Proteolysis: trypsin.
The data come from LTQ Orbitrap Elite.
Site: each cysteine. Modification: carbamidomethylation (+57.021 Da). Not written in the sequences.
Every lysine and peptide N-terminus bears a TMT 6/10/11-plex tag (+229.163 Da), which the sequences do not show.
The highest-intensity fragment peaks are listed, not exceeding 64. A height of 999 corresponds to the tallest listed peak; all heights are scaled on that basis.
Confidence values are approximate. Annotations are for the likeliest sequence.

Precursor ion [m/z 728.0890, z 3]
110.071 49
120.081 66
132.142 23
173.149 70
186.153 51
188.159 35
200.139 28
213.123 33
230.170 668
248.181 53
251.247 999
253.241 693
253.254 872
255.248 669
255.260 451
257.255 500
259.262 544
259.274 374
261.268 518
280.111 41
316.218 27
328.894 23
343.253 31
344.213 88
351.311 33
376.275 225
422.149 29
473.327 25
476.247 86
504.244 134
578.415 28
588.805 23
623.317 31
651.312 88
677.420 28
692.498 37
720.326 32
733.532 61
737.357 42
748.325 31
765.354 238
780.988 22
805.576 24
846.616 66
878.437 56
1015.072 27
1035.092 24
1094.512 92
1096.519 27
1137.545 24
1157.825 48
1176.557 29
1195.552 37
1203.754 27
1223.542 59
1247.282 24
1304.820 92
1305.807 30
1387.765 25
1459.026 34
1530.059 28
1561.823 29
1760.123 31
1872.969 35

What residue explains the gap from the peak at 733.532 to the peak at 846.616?
Gap: 113.084 | Match: leucine or isoleucine (L/I) | Residue mass: 113.084

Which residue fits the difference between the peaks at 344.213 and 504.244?
A difference of 160.031 is observed; it matches cysteine (C) with carbamidomethylation, residue mass 160.031.

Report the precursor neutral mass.
By the relation M = (m/z − 1.00728) × 3, M is 2181.245 Da.

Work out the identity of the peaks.
120.081 → imm. F
230.170 → tag ion
316.218 → a1
344.213 → b1
376.275 → y1
476.247 → a2
504.244 → b2
623.317 → a3
651.312 → b3
733.532 → y2
737.357 → a4
748.325 → b4-NH3
765.354 → b4
846.616 → y3
878.437 → b5
1094.512 → b7
1304.820 → y7

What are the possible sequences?
NCFNITDEIIKK (prob. 0.99)

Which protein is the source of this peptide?
Uncharacterized protein (MGAL_10B007456, A0A8B6G980), residues 157 to 168.